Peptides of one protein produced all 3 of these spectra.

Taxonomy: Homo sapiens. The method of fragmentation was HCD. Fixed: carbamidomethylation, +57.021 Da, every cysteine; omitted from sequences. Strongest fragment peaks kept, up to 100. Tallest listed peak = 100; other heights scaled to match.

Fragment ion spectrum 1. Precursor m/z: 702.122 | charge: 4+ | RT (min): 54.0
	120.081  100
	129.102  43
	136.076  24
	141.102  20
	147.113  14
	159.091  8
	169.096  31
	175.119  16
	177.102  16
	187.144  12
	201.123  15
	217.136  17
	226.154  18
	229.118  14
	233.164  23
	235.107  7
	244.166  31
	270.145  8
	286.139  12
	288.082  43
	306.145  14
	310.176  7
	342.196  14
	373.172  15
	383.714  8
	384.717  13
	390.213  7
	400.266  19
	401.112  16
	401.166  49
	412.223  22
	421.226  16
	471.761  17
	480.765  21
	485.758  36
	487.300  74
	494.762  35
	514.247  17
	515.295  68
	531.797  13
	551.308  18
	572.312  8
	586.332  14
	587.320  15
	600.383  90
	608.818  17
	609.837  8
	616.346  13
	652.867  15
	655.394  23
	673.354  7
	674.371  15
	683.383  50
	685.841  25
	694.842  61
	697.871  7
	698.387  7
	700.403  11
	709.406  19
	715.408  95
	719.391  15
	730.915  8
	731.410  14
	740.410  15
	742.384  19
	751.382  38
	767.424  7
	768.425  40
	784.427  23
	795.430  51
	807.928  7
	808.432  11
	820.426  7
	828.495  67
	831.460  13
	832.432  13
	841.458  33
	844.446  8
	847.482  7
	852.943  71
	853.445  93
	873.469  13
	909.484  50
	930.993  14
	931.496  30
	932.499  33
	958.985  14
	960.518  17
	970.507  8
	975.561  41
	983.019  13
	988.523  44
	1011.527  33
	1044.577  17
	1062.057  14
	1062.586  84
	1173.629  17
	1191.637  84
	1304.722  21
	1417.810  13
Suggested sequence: RKTEPATGFIDGDLIESFLDISRPK, confident
Fragment annotation:
120.08  immonium F
129.10  y1-H2O
141.10  int. PA-CO
147.11  y1
169.10  int. PA
201.12  int. IS
226.15  y2-H2O
229.12  int. ID
235.11  int. SF
244.17  y2
270.15  int. PAT
286.14  int. IDG
288.08  int. DGD
306.15  int. TGF
342.20  b6++
383.71  b7-H2O++
400.27  y3
401.17  int. IDGD
412.22  b8-H2O++
421.23  b8++
485.76  b9-H2O++
487.30  y4
494.76  b9++
515.30  b4
531.80  y9++
551.31  b10++
587.32  y10-H2O++
600.38  y5
608.82  b11++
652.87  y11++
683.38  b6
685.84  b13-H2O++
694.84  b13++
697.87  precursor-NH3++++
698.39  y6-NH3
700.40  y12-H2O++
709.41  y12++
715.41  y6
742.38  b14-H2O++
751.38  b14++
784.43  b7
795.43  y14++
807.93  b15++
808.43  b15++ M+1
828.50  y7
841.46  b8
852.94  y15++
853.45  y15++ M+1
909.48  y16++
970.51  b9-H2O
975.56  y8
983.02  y17++
988.52  b9
1011.53  y18++
1044.58  y9-H2O
1062.06  y19++
1062.59  y9
1173.63  y10-H2O
1191.64  y10
1304.72  y11
1417.81  y12

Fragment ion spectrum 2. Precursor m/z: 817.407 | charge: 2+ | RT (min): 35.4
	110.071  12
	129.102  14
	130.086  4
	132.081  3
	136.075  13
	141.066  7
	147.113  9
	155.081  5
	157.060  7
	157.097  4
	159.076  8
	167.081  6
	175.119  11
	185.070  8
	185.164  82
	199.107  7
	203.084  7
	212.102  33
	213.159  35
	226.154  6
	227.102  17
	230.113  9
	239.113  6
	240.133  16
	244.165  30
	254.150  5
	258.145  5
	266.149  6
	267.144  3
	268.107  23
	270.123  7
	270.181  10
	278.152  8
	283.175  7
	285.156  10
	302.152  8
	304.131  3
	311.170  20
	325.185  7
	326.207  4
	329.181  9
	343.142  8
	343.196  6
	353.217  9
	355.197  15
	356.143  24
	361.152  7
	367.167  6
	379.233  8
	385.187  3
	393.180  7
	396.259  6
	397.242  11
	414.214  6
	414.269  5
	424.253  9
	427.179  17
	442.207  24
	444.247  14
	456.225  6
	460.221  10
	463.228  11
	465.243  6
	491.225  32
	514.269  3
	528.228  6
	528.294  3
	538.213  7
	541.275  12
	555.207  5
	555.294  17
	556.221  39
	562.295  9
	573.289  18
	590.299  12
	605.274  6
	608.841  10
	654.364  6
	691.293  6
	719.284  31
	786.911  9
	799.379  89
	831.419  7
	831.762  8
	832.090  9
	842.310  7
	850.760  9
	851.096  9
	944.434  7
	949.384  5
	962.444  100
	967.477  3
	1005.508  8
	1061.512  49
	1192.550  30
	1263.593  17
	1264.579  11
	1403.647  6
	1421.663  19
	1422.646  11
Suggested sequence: IVGTAMVYPEEAEPK, confident
Fragment annotation:
129.10  y1-H2O
130.09  y1-NH3
136.08  immonium Y
141.07  int. GT-H2O
147.11  y1
157.10  int. VG
159.08  int. GT
185.16  a2
199.11  int. PE-CO
203.08  int. AM
212.10  int. GTA-H2O
213.16  b2
226.15  y2-H2O
227.10  int. PE
230.11  int. GTA
240.13  int. VGT-H2O
244.17  y2
258.15  int. VGT
270.18  b3
302.15  int. AMV
304.13  int. TAM
329.18  int. VGTA
353.22  b4-H2O
355.20  y3-H2O
356.14  int. PEE
361.15  int. GTAM
424.25  b5-H2O
427.18  int. PEEA
444.25  y4
555.29  b6-H2O
556.22  int. PEEAE
573.29  y5
654.36  b7-H2O
799.38  y7
944.43  y8-H2O
962.44  y8
1061.51  y9
1192.55  y10
1263.59  y11
1403.65  y13-H2O
1421.66  y13

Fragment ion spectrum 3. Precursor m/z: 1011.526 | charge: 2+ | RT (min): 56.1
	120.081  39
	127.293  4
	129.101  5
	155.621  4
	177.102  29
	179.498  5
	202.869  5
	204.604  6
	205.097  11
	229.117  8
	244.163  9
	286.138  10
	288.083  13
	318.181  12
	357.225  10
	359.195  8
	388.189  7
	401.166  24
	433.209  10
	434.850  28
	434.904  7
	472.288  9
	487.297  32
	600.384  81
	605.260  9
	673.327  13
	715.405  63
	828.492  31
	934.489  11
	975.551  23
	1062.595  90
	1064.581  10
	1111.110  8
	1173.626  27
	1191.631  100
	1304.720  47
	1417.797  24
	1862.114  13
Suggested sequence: GFIDGDLIESFLDISRPK, confident
Fragment annotation:
120.08  immonium F
129.10  y1-H2O
177.10  a2
205.10  b2
229.12  int. ID
244.16  y2
286.14  int. IDG
288.08  int. DGD
318.18  b3
357.23  int. ISR
401.17  int. IDGD
433.21  b4
487.30  y4
600.38  y5
605.26  b6
715.41  y6
828.49  y7
975.55  y8
1062.60  y9
1173.63  y10-H2O
1191.63  y10
1304.72  y11
1417.80  y12

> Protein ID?
DNA damage-binding protein 1 (DDB1, Q16531).

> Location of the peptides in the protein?
IVGTAMVYPEEAEPK (830-844), RKTEPATGFIDGDLIESFLDISRPK (1080-1104), GFIDGDLIESFLDISRPK (1087-1104).

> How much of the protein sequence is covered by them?
The coverage comes to 40 of 1140 residues, or 4%.